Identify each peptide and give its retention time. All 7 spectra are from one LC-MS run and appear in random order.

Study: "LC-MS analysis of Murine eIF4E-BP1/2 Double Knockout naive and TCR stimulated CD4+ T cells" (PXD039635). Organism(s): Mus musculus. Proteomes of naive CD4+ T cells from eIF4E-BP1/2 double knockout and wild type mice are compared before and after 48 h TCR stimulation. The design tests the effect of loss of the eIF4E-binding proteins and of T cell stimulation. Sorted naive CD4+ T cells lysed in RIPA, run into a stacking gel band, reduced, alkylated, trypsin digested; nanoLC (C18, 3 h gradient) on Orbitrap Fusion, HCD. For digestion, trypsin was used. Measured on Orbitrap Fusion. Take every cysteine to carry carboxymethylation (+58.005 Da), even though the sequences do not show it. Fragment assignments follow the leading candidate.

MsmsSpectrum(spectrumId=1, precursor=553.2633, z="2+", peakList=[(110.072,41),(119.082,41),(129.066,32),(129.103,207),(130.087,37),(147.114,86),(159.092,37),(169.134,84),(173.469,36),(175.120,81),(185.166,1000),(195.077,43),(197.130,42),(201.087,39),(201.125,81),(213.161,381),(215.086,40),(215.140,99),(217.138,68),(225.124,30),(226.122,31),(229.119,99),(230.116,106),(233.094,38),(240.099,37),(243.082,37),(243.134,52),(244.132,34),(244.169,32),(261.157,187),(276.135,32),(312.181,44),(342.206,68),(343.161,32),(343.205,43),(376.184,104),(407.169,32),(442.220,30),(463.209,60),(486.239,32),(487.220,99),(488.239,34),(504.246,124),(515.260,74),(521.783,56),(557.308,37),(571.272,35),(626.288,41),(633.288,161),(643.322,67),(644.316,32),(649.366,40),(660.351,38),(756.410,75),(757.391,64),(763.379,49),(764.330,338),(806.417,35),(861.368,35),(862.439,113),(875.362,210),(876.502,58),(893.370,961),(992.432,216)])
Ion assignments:
y1 +K 147.114
y2 +N 261.157
y3 +D 376.184
y4 +Q 504.246
y5 +E 633.288
y6 +M 764.330
y7 +E 893.370
y8 +V 992.432
b2 +IV 213.161
b3 +E 342.206
y1-H2O 129.103
y1-NH3 130.087
y2-NH3 244.132
y4-H2O 486.239
y4-NH3 487.220
y7-H2O 875.362
a2 185.166
int(VE-CO) 201.125
int(VE) 229.119
Likeliest peptide: IVEMEQDNK
Conf.: firm
RT (min): 23.9

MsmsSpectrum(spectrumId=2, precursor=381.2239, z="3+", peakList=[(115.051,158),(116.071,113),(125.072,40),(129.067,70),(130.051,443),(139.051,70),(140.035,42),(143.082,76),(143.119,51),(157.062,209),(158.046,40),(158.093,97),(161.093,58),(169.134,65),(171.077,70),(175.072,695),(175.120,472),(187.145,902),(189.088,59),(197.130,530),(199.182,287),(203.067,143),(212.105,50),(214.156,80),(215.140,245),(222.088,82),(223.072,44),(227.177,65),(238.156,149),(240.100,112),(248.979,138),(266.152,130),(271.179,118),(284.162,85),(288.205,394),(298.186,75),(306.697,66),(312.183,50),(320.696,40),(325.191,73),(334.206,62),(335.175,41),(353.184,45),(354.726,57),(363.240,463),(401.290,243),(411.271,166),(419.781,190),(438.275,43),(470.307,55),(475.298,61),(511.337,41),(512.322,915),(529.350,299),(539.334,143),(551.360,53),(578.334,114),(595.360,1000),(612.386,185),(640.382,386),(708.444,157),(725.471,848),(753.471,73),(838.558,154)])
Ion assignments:
y1 +R 175.120
y2 +L 288.205
y3 +I 401.290
y4 +Q 529.350
b2 +LI 227.177
y1-NH3 158.093
y2-NH3 271.179
y4-H2O 511.337
y4-NH3 512.322
y5-H2O 640.382
y5-H2O++ 320.696
a2 199.182
Likeliest peptide: LIQEEQILR
Conf.: firm
RT (min): 77.3

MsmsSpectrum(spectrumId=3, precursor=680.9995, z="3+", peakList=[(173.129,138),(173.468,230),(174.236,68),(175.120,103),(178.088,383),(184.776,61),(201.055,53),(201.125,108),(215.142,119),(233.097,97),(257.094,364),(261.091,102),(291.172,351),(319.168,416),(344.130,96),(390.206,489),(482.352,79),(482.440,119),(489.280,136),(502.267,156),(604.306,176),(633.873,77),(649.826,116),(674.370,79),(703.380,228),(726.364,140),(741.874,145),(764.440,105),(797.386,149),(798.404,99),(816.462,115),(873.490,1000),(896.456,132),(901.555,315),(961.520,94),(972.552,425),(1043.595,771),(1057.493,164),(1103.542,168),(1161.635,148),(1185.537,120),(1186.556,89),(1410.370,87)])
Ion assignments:
y1 +R 175.120
y4 +PET 502.267
y6 +SH 726.364
y7 +A 797.386
y8 +V 896.456
y9 +C 1057.493
y10 +Q 1185.537
y13++ +ALL 741.874
y14++ +L 798.404
b2 +VC 261.091
a2 233.097
Likeliest peptide: VCNALALLQCVASHPETR
Conf.: firm
RT (min): 85.2

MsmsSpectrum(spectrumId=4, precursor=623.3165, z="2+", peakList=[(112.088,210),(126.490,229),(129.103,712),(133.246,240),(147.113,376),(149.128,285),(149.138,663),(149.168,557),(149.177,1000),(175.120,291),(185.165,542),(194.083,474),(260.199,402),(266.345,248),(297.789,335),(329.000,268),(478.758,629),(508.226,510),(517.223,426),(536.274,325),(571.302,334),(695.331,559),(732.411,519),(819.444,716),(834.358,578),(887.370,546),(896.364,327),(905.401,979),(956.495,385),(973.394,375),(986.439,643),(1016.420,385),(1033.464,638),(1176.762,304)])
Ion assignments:
y1 +K 147.113
y2 +I 260.199
y6 732.411
y7 +S 819.444
y8 +H 956.495
y8++ 478.758
b8 887.370
b9 +V 986.439
y1-H2O 129.103
Likeliest peptide: STTHSNMQVIK
Conf.: firm
RT (min): 19.6

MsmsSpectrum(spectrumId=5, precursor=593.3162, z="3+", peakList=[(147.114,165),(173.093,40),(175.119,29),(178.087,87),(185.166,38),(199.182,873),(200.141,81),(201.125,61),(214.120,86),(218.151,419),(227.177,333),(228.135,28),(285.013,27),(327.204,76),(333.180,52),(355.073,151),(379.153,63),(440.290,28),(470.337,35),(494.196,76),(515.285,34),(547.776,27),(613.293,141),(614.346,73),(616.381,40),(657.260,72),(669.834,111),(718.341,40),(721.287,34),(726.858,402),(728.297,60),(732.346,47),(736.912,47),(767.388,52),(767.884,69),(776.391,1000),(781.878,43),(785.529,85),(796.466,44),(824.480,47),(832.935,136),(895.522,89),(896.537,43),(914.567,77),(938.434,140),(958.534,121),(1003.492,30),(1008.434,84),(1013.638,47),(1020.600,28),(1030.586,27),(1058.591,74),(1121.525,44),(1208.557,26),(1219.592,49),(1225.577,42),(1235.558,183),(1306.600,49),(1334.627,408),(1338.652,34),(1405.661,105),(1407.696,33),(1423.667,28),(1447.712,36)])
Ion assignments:
y1 +K 147.114
y2 +A 218.151
y3 +D 333.180
y4 +C 494.196
y5 +Y 657.260
y6 +A 728.297
y8 +PL 938.434
y9++ +R 547.776
y10 +M 1225.577
y10++ 613.293
y11 +L 1338.652
y11++ 669.834
y12++ +N 726.858
y13++ +V 776.391
y14++ +I 832.935
b2 +LI 227.177
b4 +VN 440.290
y2-H2O 200.141
y2-NH3 201.125
y10-NH3 1208.557
y12-NH3++ 718.341
y13-H2O++ 767.388
y13-NH3++ 767.884
a2 199.182
int(VN) 214.120
int(NL) 228.135
int(IVN) 327.204
int(PLAYCD) 721.287
Likeliest peptide: LIVNLMRPLAYCDAK
Conf.: firm
RT (min): 75.2

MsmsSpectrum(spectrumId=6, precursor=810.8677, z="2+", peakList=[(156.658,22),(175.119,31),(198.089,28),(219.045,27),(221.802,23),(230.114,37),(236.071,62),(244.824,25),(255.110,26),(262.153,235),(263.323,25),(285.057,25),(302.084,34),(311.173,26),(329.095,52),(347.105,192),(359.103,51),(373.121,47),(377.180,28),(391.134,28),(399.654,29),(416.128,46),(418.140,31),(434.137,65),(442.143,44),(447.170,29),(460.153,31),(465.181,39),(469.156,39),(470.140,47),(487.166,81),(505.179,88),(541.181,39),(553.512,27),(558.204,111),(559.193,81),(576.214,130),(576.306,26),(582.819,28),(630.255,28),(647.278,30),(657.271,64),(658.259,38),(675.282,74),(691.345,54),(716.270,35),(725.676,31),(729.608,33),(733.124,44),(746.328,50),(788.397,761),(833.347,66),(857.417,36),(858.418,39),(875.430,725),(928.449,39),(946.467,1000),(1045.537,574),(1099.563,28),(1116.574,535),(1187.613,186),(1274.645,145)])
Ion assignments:
y1 +R 175.119
y2 +S 262.153
y3 +D 377.180
y7 691.345
y8 +P 788.397
y9 +S 875.430
y10 +A 946.467
y11 +V 1045.537
y12 +A 1116.574
y13 +A 1187.613
y14 +S 1274.645
b2 +CG 219.045
b3 +Q 347.105
b4 +S 434.137
b5 +A 505.179
b6 +A 576.214
b7 +V 675.282
b9 +AS 833.347
y9-H2O 857.417
y10-H2O 928.449
b3-H2O 329.095
b4-H2O 416.128
b5-H2O 487.166
b6-H2O 558.204
b7-H2O 657.271
b7-NH3 658.259
int(SAA) 230.114
y9-H2O 13C 858.418
Likeliest peptide: CGQSAAVASPGGSIDSR
Conf.: firm
RT (min): 35.9

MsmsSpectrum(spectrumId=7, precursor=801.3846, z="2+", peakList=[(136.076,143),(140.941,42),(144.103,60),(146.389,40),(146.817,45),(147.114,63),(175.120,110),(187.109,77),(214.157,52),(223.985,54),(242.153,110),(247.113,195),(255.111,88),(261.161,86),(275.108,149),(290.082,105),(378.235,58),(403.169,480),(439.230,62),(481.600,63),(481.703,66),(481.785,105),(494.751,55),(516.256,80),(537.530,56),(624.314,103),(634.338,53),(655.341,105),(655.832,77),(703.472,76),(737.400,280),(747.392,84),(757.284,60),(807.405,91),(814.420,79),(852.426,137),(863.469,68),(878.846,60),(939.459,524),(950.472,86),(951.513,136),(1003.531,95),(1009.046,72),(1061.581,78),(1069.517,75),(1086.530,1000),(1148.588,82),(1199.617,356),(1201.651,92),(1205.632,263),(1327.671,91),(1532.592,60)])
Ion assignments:
y1 +R 175.120
y3 +TY 439.230
y5 +NA 624.314
y6 +L 737.400
y7 +D 852.426
y8 +S 939.459
y9 +F 1086.530
y10 +I 1199.617
y11 +Q 1327.671
b2 +LC 275.108
b3 +Q 403.169
b4 +I 516.256
y11-H2O++ 655.341
y11-NH3++ 655.832
a2 247.113
int(QI-CO) 214.157
int(QI) 242.153
int(IF) 261.161
int(CQ) 290.082
immonium Y 136.076
Likeliest peptide: LCQIFSDLNATYR
Conf.: firm
RT (min): 79.5